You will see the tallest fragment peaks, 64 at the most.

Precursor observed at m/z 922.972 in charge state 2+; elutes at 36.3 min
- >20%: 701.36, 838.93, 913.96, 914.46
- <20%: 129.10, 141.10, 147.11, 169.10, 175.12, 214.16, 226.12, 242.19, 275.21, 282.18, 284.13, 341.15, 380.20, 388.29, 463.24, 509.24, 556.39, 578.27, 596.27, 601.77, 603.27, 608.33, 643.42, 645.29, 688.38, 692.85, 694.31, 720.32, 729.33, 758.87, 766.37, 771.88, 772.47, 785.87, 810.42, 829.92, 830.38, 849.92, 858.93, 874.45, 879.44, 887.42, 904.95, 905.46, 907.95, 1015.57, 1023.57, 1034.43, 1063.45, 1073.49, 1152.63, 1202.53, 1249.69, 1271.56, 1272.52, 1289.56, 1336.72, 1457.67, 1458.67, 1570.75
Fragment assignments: 129.10 -> y1-H2O, 141.10 -> a2, 147.11 -> y1, 169.10 -> b2, 226.12 -> b3, 242.19 -> internal LK, 275.21 -> y2, 282.18 -> internal PAL, 284.13 -> internal PGE, 341.15 -> internal GPGE, 380.20 -> b5, 388.29 -> y3, 509.24 -> b6, 556.39 -> y5, 578.27 -> b7-H2O, 596.27 -> b7, 601.77 -> b12++, 643.42 -> y6, 645.29 -> b13++, 720.32 -> b15-H2O++, 729.33 -> b15++, 785.87 -> b16++, 810.42 -> y15++, 829.92 -> y16-H2O++, 830.38 -> b9, 838.93 -> y16++, 849.92 -> b17++, 874.45 -> y17++, 913.96 -> p-H2O++, 914.46 -> p-NH3++, 1015.57 -> y9, 1073.49 -> b11, 1152.63 -> y10, 1202.53 -> b12, 1249.69 -> y11, 1271.56 -> b13-H2O, 1289.56 -> b13, 1336.72 -> y12, 1457.67 -> b15, 1458.67 -> b15 isotope, 1570.75 -> b16
Leading candidate: PAGPGESPHGWESPALKK
Conf.: high, 99%
Modifications: none
Protein: Astacin-like metalloendopeptidase (ASTL, Q6HA08)
Position in protein: 336-353
Protein's organism: Homo sapiens
Order not shown by the fragments: P4-G5, G10-W11, P14-A15

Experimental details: Organism: Homo sapiens. Spectra were acquired by HCD fragmentation.